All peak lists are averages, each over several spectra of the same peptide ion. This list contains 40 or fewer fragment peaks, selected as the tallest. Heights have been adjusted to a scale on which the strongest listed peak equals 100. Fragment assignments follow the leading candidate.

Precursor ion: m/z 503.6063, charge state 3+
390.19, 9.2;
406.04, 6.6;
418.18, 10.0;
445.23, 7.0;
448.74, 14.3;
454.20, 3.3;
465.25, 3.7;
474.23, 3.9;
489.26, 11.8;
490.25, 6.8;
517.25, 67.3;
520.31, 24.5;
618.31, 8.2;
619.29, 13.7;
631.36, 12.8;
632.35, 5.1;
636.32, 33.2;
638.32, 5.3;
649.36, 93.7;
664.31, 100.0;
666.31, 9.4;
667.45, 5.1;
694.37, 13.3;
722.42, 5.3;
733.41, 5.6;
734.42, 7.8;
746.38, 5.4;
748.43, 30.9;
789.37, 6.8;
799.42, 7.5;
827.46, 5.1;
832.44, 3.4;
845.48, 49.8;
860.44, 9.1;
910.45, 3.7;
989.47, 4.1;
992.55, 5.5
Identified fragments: 390.19 [a3+]; 418.18 [b3+]; 445.23 [internal-TVFP]; 489.26 [a4+]; 517.25 [b4+]; 520.31 [y4+]; 618.31 [b10++]; 631.36 [y5-H2O+]; 636.32 [a5+]; 649.36 [y5+]; 664.31 [b5+]; 748.43 [y6+]; 827.46 [y7-H2O+]; 832.44 [a7+]; 845.48 [y7+]; 860.44 [b7+]; 989.47 [b8+]; 992.55 [y8+]
Peptide matches:
- RC(+57.02)TVFPVEFVVR	very high, 99%
Modified residues: carbamidomethylation on C2; Elemental formula: C69H109N19O17S; Calculated monoisotopic mass: 1507.7970 Da; Explained intensity: 79%; Cleavages seen: 7 of 11; Order not shown by the fragments: R1-T3, F9-V10, V11-R12

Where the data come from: The sample was obtained from Zea mays. The experiment used CID for fragmentation.